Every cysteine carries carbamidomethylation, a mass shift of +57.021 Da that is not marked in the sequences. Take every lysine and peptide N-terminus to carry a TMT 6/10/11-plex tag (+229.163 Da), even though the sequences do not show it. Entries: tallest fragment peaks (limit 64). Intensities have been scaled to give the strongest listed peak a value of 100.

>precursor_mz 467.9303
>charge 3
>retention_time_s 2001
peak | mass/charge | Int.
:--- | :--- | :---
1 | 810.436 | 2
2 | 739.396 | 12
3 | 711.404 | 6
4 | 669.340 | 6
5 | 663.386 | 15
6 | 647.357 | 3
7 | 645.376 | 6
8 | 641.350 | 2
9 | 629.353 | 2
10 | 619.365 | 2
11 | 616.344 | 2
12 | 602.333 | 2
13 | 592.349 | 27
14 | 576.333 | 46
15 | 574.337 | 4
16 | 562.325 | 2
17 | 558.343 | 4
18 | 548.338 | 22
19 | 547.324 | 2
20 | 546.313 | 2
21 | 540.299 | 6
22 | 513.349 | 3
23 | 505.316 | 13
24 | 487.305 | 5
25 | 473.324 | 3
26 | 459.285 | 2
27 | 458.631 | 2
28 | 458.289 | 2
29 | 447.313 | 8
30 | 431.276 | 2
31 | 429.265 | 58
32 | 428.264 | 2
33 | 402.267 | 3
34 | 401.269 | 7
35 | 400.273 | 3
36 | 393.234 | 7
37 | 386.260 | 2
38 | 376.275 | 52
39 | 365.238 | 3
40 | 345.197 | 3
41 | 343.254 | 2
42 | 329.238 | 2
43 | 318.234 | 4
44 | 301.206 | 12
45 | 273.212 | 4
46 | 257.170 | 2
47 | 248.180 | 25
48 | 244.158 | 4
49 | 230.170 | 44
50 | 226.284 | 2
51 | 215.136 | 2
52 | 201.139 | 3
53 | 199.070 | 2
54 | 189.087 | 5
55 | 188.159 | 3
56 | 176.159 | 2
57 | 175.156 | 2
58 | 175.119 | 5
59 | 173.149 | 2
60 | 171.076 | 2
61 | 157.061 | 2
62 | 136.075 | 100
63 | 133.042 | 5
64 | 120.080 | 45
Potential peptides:
* AQFYASEK	99%
PTMs: only the fixed ones; Calculated monoisotopic mass: 1400.7706 Da; Precursor mass error: -1.1 ppm; Explained intensity: 76%; Bonds covered: 7 of 7; From protein: Mitochondrial nucleoid-associated protein 1 (MTNAP1, Q9BSJ5); Precursor neutral mass: 1400.769 Da; Residues whose order the peaks leave open: none
Fragment matches: 136.075: imm. Y | 429.265: b2 | 376.275: y1 | 576.333: b3 | 120.080: imm. F | 230.170: intact tag | 592.349: y3 | 548.338: a3 | 663.386: y4 | 505.316: y2 | 739.396: b4 | 301.206: b1 | 401.269: a2 | 645.376: y4-H2O | 711.404: a4 | 487.305: y2-H2O | 273.212: a1 | 574.337: y3-H2O | 244.158: y2-H2O++ | 810.436: b5

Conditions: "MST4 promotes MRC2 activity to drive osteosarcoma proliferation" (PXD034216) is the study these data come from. Taxon: Homo sapiens. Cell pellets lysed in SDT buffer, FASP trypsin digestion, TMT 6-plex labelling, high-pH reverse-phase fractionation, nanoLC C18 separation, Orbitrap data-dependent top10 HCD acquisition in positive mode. Sample conditions: strain: SaOS-2; material: osteosarcoma cells; tmt mix: MST4 overexpression and empty vector control, three replicates each. Protease used: trypsin. MS/MS on Orbitrap Fusion, fragmentation by HCD.